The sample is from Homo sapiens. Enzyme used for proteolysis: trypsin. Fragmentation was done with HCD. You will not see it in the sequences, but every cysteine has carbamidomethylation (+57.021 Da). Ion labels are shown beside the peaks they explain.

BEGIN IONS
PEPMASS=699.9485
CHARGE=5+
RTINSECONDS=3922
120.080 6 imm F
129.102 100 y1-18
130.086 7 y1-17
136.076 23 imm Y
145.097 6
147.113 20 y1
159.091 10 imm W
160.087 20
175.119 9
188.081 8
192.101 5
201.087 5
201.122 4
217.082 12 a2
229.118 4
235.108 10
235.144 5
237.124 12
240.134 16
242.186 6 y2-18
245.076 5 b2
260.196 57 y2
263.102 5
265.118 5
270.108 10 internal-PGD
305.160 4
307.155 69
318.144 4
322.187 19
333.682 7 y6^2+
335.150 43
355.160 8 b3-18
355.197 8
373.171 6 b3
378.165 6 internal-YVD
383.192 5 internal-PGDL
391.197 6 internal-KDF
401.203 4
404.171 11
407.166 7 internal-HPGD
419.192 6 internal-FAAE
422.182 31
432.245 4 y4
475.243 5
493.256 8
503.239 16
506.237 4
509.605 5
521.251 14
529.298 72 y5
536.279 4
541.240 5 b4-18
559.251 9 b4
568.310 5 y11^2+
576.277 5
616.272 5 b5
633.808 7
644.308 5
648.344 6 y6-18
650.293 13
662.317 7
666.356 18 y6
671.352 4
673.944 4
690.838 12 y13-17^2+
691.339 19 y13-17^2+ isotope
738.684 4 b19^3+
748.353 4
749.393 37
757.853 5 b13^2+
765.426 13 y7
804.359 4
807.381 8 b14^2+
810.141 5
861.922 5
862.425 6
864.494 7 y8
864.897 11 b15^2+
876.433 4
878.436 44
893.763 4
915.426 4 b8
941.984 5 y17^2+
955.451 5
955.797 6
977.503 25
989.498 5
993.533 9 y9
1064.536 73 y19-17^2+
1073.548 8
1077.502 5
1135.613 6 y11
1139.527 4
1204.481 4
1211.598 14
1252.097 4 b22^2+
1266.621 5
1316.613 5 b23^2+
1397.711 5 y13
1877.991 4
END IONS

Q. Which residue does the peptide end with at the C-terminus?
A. Lysine, symbol K.

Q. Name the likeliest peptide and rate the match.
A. DEKWGGNKTYTAYVDLEKDFAAEVVHPGDLK
ID confidence: 0.99

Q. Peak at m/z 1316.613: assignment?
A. The signal at m/z 1316.613 corresponds to b23^2+, namely the first 23 residues (DEKWGGNKTYTAYVDLEKDFAAE), charge 2+.

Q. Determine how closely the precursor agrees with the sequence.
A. The computed m/z is 699.9472; the error is therefore +1.9 ppm.